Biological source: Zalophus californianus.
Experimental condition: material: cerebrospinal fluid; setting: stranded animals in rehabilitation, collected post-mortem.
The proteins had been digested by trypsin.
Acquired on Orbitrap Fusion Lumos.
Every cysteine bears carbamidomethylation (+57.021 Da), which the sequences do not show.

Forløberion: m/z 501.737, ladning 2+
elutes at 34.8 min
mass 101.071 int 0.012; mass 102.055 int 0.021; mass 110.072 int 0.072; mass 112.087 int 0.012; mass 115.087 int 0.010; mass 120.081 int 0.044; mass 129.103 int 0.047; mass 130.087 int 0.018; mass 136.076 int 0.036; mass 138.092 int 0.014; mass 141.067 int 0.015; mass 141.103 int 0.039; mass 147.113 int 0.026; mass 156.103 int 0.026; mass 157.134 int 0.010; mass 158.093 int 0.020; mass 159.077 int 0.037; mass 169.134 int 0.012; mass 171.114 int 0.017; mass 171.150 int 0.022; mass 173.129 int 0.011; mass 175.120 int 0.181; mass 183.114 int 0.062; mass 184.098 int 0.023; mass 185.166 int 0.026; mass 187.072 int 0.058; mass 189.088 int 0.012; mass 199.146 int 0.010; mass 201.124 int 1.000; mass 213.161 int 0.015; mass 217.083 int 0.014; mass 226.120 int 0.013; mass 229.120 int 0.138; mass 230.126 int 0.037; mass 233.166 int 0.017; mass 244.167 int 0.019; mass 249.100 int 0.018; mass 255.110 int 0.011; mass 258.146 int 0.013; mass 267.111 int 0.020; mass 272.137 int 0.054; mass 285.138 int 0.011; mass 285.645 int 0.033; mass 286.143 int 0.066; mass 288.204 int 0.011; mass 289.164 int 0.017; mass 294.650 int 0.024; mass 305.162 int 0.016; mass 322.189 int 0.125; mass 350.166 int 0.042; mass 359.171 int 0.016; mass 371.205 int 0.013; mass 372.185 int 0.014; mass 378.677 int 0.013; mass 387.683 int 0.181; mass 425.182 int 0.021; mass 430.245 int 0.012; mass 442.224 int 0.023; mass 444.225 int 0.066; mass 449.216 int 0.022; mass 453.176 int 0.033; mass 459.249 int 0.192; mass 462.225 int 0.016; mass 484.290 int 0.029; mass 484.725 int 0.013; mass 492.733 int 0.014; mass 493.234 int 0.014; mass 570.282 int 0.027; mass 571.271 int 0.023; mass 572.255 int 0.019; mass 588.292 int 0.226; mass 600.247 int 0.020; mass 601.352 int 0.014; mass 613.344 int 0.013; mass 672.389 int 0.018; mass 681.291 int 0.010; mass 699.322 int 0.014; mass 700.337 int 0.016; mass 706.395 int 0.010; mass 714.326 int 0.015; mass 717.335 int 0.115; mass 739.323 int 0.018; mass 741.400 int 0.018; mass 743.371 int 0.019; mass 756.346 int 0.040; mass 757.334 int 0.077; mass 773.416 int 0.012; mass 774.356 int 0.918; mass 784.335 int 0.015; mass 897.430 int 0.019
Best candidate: DLGEEHFR
Probability correct: 99%
Next best: none
Formula: C43H63N13O15
Calculated monoisotopic mass: 1001.4567 Da
Bonds covered: 7 of 7
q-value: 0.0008
From protein: Albumin (ALB, A0A6J2DJK1)
Protein positions: 37-44
Organism: Zalophus californianus
Specificity: one end was not made by the enzyme
Residues the ladder does not order: none
What each peak is:
  201.124 a2
  774.356 y6
  588.292 y4
  459.249 y3
  387.683 y6²⁺
  175.120 y1
  229.120 b2
  322.189 y2
  717.335 y5
  757.334 y6-NH3
  110.072 immonium H
  444.225 y7²⁺
  286.143 b3
  187.072 int GE
  120.081 immonium F
  350.166 y5-H2O²⁺
  756.346 y6-H2O
  159.077 int GE-CO
  453.176 int GEEH
  285.645 y4-H2O²⁺
  570.282 y4-H2O
  294.650 y4²⁺
  442.224 y3-NH3
  571.271 y4-NH3
  102.055 immonium E
  158.093 y1-NH3
  267.111 int EH
  249.100 int EH-H2O
  171.114 int LG
  359.171 y5²⁺
  305.162 y2-NH3
  699.322 y5-H2O
  493.234 precursor-H2O²⁺ 13C
  492.733 precursor-H2O²⁺
  258.146 a3
  378.677 y6-H2O²⁺
  112.087 immonium R-NH3
  285.138 int HF
  681.291 b6